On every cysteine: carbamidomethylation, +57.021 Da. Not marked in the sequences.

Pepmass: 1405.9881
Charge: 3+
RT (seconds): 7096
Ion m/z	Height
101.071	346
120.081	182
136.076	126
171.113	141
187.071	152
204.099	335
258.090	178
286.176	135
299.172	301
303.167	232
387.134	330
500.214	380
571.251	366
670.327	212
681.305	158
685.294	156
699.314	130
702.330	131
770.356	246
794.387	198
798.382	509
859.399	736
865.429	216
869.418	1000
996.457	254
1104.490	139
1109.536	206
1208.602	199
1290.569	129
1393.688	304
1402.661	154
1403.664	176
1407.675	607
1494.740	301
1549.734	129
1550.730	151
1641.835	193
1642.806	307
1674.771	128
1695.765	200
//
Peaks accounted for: 101.071 Q immonium; 120.081 F immonium; 136.076 Y immonium; 171.113 b2; 187.071 y2-NH3; 204.099 y2; 258.090 int. PC; 286.176 int. LAT; 299.172 b3; 303.167 y3; 387.134 int. PCE; 500.214 int. PCEI; 571.251 int. PCEIA; 681.305 int. PCYLF; 685.294 b6; 794.387 int. PCYLFL; 798.382 b7; 859.399 y9; 869.418 b8; 996.457 y10; 1109.536 y11; 1208.602 y12; 1393.688 y14; 1402.661 b12; 1403.664 b12 iso1; 1494.740 y15; 1549.734 b13; 1550.730 b13 iso1
Putative peptide: VAQPCEIAPCYLFLATCQDSSYFTGQVLHPN[+0.9840]GGMVVNA
Confidence in the match: 80%

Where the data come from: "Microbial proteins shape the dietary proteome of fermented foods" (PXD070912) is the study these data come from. Experimental condition: material: tempeh; extract: SDS lysate, S-Trap tryptic peptides. Protease: trypsin. Fragmentation was carried out by HCD, with Orbitrap Exploris 480 as the instrument.